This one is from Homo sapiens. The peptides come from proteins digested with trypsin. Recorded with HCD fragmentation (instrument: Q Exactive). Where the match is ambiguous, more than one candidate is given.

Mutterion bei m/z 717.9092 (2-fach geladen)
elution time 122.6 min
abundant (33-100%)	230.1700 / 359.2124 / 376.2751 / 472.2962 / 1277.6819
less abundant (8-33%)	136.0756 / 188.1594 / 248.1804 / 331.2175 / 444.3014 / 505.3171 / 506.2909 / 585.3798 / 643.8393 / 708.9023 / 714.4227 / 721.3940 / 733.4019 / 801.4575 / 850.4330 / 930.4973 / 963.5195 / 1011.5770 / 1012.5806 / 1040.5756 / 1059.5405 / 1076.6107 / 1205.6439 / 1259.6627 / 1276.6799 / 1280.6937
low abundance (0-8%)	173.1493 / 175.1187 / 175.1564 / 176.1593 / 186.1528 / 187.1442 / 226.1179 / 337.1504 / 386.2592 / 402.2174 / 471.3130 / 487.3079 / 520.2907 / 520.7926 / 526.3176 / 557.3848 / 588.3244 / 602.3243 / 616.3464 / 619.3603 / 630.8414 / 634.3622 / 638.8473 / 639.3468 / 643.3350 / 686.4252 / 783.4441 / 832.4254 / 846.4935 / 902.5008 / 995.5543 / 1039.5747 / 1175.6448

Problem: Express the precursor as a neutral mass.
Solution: Multiplying (m/z − 1.00728) by 2 gives a neutral mass of 1433.804 Da.

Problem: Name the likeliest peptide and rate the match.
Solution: [TMT6plex]-EILESEEK[TMT6plex] (prob. 99%)

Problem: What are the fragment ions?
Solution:
ion	m/z
cleaved tag	230.1700
a1	331.2175
b1	359.2124
y1	376.2751
a2	444.3014
b2	472.2962
y2-H2O	487.3079
y2	505.3171
a3	557.3848
b3	585.3798
y3-H2O	616.3464
y3	634.3622
a4	686.4252
precursor-H2O^2	708.9023
b4	714.4227
y4	721.3940
b5-H2O	783.4441
b5	801.4575
y5-H2O	832.4254
y5	850.4330
a6	902.5008
b6	930.4973
y6	963.5195
b7	1059.5405
y7	1076.6107

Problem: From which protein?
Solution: PDZ and LIM domain protein 1 (PDLIM1, O00151), residues 221 to 228.

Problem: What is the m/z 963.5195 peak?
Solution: mz=963.5195; ion=y6; description=the last 6 residues (LESEEK), charge 1+